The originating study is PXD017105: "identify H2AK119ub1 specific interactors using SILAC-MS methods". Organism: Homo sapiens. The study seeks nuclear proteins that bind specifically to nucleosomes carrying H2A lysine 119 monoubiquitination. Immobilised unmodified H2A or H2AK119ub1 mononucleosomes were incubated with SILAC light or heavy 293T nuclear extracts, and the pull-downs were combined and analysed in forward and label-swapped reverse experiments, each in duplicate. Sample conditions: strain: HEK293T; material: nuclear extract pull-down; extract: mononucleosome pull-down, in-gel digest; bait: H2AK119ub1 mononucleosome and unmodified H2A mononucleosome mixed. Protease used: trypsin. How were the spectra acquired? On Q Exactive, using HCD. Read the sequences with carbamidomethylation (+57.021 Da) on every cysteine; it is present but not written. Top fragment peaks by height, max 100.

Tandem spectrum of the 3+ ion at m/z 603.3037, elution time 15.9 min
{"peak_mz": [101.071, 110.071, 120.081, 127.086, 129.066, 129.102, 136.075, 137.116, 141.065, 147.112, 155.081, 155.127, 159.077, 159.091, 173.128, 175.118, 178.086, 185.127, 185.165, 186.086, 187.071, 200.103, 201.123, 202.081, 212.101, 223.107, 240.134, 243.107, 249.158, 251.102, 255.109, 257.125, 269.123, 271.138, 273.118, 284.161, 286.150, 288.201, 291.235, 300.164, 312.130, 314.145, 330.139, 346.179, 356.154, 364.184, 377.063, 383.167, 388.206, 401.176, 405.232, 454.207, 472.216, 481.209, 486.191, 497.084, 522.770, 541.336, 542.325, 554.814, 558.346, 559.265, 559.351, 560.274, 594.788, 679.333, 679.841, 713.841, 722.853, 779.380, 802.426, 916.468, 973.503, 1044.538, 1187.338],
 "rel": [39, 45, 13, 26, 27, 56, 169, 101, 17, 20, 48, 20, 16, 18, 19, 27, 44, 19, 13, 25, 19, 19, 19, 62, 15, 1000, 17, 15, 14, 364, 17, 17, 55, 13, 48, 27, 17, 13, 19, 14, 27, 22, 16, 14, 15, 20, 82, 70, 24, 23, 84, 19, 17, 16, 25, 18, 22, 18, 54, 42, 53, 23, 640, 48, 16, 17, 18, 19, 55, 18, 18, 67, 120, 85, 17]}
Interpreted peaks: 155.127 (y_1); 291.235 (y_2); 559.351 (y_5); 802.426 (y_8); 916.468 (y_10); 973.503 (y_11); 1044.538 (y_12); 522.770 (y_12++); 679.333 (y_17++); 722.853 (y_18++); 251.102 (b_2); 364.184 (b_3); 137.116 (y_1-H2O); 542.325 (y_5-NH3); 713.841 (y_18-H2O++); 346.179 (b_3-H2O); 223.107 (a_2); 101.071 (GA-CO internal); 127.086 (PG-CO internal); 129.066 (GA internal); 155.081 (PG internal); 159.077 (AD-CO internal); 173.128 (LS-CO internal); 186.086 (GGA internal); 187.071 (AD internal); 200.103 (AGA internal); 201.123 (LS internal); 202.081 (SGG internal); 243.107 (GGAG internal); 257.125 (GAGA internal); 269.123 (PGN internal); 271.138 (AGAA internal); 273.118 (SGGA internal); 405.232 (PGNK(+8.01) internal); 136.075 (immonium Y); 679.841 (y_17++ isotope)
Peptide call: SYLSGGAGAAGGGGADPGNK(+8.01)K(+8.01)
Conf.: 99%
Could also be: none
PTMs: a heavy SILAC label on K20 and a heavy SILAC label on K21 | Theoretical neutral mass: 1806.8831 Da | Cleavages seen: 10 of 20 | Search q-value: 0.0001 | Protein: Transcriptional repressor protein YY1 (YY1, P25490) | Residues: 184-204 | Precursor neutral mass: 1806.889 Da